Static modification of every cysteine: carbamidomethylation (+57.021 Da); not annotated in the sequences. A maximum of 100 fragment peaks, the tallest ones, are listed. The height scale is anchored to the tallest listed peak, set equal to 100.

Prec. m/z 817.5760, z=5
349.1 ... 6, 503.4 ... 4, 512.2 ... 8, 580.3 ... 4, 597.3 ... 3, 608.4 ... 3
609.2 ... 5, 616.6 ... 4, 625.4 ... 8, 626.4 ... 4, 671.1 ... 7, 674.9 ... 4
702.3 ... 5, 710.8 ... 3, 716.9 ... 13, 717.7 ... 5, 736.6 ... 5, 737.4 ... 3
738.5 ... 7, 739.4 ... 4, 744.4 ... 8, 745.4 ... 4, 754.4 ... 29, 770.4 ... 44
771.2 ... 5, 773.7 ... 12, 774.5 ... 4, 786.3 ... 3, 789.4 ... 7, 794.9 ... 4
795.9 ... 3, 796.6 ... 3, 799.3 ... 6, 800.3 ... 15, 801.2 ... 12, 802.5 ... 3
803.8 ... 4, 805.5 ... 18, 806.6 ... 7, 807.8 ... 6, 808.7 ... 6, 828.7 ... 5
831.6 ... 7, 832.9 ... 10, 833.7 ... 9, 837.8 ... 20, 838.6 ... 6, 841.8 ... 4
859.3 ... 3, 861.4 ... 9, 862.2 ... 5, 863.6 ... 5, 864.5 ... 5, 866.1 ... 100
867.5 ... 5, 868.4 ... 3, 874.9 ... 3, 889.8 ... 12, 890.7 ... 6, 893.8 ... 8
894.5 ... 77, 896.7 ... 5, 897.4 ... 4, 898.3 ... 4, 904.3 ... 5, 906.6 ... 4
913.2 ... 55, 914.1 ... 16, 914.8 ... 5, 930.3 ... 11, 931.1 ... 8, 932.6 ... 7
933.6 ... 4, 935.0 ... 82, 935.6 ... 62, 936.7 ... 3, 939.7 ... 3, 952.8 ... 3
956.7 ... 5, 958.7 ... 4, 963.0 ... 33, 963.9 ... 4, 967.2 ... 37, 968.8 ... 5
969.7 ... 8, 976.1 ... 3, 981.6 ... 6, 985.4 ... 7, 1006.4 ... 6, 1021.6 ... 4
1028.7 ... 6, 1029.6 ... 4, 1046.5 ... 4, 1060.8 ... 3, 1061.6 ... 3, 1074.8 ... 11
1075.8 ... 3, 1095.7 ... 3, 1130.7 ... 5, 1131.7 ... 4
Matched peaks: b3 349.1, y4 503.4, b4 512.2, b5 625.4, y18+++ 716.9, b6 738.5, b6 isotope 739.4, y6 744.4, y6 isotope 745.4, b18+++ 754.4, y14++ 800.3, y7 831.6, b7 867.5, b7 isotope 868.4, y16++ 913.2, y8 932.6, y8 isotope 933.6, y18++ 1074.8
Matches:
* GYQYILECDHHGGDYKHWPEWGSHAQTSQIQSIR - 0.99
Modified residues: only the fixed ones
Molecular formula: C181H255N53O55S
Calculated monoisotopic mass: 4082.8507 Da
Precursor mass error: -1.7 ppm
Share of listed intensity explained: 19%
Bond coverage: 12 of 33

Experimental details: Sample organism: Mus musculus. The sample was digested using trypsin. Mass spectrometer used: LTQ Orbitrap Velos. MS2 resolution: low (0.5 m/z tolerance).